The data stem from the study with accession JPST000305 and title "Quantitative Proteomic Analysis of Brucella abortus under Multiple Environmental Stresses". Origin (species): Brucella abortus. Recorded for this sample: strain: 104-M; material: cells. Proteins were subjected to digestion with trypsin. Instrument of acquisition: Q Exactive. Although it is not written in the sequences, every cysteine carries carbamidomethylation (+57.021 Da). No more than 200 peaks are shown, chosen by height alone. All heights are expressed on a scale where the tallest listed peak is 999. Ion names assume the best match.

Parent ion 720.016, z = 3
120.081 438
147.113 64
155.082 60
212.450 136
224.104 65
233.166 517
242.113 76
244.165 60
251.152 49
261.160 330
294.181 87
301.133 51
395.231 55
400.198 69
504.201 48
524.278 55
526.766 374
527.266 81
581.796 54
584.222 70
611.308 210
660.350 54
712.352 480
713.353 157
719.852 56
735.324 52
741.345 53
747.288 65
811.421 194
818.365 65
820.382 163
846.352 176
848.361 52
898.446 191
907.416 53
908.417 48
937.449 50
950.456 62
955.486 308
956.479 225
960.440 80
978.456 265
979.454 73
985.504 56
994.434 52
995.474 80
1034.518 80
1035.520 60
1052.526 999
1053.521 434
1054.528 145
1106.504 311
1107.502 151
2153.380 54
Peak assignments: 147.113 = y1, 294.181 = y2, 395.231 = y3, 524.278 = y4, 611.308 = y5, 712.352 = y6, 811.421 = y7, 898.446 = y8, 955.486 = y9, 1052.526 = y10, 526.766 = y10²⁺, 818.365 = y15²⁺, 261.160 = b2, 660.350 = b5, 820.382 = b6, 907.416 = b7, 978.456 = b8, 1106.504 = b9, 937.449 = y9-H2O, 1034.518 = y10-H2O, 581.796 = y11-H2O²⁺, 741.345 = y14-NH3²⁺, 960.440 = b8-H2O, 233.166 = a2, 950.456 = a8, 155.082 = PG internal, 224.104 = PGS-H2O internal, 242.113 = PGS internal, 301.133 = YH internal, 400.198 = VYH internal, 120.081 = immonium F, 527.266 = y10²⁺ 13C, 713.353 = y6 13C, 908.417 = b7 13C, 979.454 = b8 13C, 1035.520 = y10-H2O 13C, 1053.521 = y10 13C, 1054.528 = y10 13C2, 1107.502 = b9 13C
Rank 1: LFVYHCSAQPGSVTSETFK (0.99)
Modifications: only the fixed ones | Chemical formula: C97H144N24O30S | Calculated mass: 2157.0201 Da | Intensity explained: 85% | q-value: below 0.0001 | Protein's organism: Brucella abortus | Measured neutral mass: 2157.026 Da